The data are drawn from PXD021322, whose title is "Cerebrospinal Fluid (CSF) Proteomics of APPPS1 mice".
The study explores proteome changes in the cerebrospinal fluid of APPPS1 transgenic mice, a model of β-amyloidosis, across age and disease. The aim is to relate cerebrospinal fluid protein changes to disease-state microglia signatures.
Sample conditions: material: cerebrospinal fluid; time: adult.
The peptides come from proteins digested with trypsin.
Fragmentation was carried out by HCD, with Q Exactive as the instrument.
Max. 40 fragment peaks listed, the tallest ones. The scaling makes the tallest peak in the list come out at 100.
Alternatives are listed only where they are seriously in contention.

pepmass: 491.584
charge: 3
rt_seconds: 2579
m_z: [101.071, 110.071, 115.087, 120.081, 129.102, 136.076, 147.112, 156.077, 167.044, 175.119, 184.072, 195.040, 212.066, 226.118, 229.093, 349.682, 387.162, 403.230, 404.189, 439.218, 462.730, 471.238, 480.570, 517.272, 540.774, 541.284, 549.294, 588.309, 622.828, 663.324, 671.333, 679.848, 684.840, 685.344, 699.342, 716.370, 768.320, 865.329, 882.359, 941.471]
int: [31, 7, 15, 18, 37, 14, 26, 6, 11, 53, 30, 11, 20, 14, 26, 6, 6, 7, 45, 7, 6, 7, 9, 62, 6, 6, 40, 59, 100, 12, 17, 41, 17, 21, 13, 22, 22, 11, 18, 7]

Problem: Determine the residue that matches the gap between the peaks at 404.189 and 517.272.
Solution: The step is 113.083; leucine or isoleucine (L/I) has residue mass 113.084 and matches it.

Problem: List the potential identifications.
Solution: NNFRPQQALNDR, probability 0.99

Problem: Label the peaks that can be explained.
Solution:
m/z 101.071: imm Q
m/z 120.081: imm F
m/z 175.119: y1
m/z 212.066: b2-NH3
m/z 226.118: PQ internal
m/z 229.093: b2
m/z 349.682: y6-H2O++
m/z 387.162: y3-NH3
m/z 404.189: y3
m/z 462.730: y8-NH3++
m/z 471.238: y8++
m/z 517.272: y4
m/z 549.294: y9++
m/z 588.309: y5
m/z 622.828: y10++
m/z 671.333: y11-NH3++
m/z 679.848: y11++
m/z 699.342: y6-NH3
m/z 716.370: y6
m/z 941.471: y8

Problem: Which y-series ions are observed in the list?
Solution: y1, y3, y4, y5, y6, y8, y9, y10 and y11.

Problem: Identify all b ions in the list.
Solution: b2.

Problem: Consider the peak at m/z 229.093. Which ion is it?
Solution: At m/z 229.093: b2, corresponding to the first 2 residues (NN), charge 1+.